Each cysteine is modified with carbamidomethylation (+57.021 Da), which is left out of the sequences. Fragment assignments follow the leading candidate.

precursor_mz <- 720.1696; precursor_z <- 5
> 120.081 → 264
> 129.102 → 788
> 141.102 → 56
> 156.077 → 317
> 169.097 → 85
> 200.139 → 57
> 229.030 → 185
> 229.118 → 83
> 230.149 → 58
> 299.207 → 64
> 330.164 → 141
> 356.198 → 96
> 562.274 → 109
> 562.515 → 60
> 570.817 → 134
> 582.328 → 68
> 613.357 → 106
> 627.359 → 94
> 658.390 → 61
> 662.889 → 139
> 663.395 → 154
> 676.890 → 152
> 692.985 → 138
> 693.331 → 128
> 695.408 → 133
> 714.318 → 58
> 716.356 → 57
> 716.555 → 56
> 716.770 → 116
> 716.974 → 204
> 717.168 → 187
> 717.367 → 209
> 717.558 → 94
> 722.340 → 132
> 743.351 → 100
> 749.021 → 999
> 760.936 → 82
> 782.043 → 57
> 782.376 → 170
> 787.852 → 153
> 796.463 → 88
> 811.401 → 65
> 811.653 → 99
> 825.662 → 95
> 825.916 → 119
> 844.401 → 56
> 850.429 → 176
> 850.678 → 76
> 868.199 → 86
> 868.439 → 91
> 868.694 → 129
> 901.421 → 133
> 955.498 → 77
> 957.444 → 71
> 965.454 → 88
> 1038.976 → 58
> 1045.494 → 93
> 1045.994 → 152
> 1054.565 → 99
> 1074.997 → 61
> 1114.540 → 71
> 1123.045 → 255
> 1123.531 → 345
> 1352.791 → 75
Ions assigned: y1 +H = 156.08; y7++ = 356.20; y13++ = 722.34; y14++ +M = 787.85; y15++ +L = 844.40; y16++ +N = 901.42; y17++ +Q = 965.45; y18++ +F = 1038.98; y18+++ = 692.99; y20++ +PA = 1123.05; y20+++ = 749.02; y21+++ +V = 782.04; b2 +KA = 200.14; b3 +V = 299.21; b6 +GPE = 582.33; b7 +I = 695.41; b8 +T = 796.46; b11++ +KTD = 570.82; b12++ +L = 627.36; b13 +V = 1352.79; b13++ = 676.89; b15++ +PA = 760.94; b3-H2O++ = 141.10; prec-H2O^5 = 716.56; prec-NH3^5 = 716.77; PA internal = 169.10; DL internal = 229.12; TK internal = 230.15; TDL internal = 330.16; immonium F = 120.08; prec-NH3^5 iso1 = 716.97; prec-NH3^5 iso2 = 717.17; prec-NH3^5 iso3 = 717.37
Top candidate: KAVGPEITKTDLVPAFQNLMKDCEAEVRAAASH - 0.99
Chemical formula: C155H254N44O50S2 | Bond coverage: 16 of 32 | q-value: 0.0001 | Protein's organism: Homo sapiens | Order taken from the database: K1-A2, G4-E6, K9-D11, P14-A15, K21-E26, V27-S32

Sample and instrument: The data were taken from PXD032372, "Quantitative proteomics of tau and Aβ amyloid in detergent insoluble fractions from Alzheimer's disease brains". The sample was prepared from Homo sapiens. Experimental condition: material: frontal cortex; clinical group: Alzheimer's disease. Protein digestion was performed with Lys-N. The fragmentation method was HCD, and the measurements were made on Orbitrap Eclipse.